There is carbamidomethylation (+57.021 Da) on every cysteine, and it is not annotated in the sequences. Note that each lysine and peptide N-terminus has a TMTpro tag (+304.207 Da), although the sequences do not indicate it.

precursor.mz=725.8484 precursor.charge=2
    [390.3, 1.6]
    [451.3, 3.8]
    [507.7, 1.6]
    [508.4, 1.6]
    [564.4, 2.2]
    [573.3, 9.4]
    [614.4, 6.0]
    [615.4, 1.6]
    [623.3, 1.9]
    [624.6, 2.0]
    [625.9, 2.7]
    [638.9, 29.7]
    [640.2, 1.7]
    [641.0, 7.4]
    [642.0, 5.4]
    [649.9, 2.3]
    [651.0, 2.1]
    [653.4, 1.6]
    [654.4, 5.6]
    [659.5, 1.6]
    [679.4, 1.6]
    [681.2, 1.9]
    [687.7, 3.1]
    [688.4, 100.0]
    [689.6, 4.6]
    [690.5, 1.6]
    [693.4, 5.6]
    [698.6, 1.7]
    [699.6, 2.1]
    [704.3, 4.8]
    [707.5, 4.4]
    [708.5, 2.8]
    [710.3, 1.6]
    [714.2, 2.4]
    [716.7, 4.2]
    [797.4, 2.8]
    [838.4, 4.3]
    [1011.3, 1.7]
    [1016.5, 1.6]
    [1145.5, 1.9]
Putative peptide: SYVSSGEMMVG (confidence 90%)
Elemental formula: C55[13C]7H100N12[15N]2O21S2
Calculated mass: 1449.6804 Da
Precursor mass error: +1.2 ppm
Intensity explained: 3%
Bond coverage: 1 of 10
Protein's organism: Homo sapiens
Stretches of unproven order: S1-V3, S4-G11
Assigned peaks:
b3: 654.4
y8: 797.4

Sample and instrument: The sample material stems from Homo sapiens. Retina punches were lysed in SDS/TEAB by bead beating and sonication, then S-Trap trypsin digested and TMTpro 16-plex labelled. The mixture was split into 20 online high-pH fractions, then run on low-pH 140-min RP LC on an Orbitrap Eclipse with SPS-MS3. Experimental condition: material: retina (macular punch inferior to fovea); mixed in multiplex: post-mortem interval 12 h and 18 h, 7 donors; fraction: high pH fraction 21% acetonitrile. Digestion protease: trypsin. The instrument was Orbitrap Eclipse, and the fragmentation method was CID. Fragment masses are of low resolution, good to about 0.5 m/z.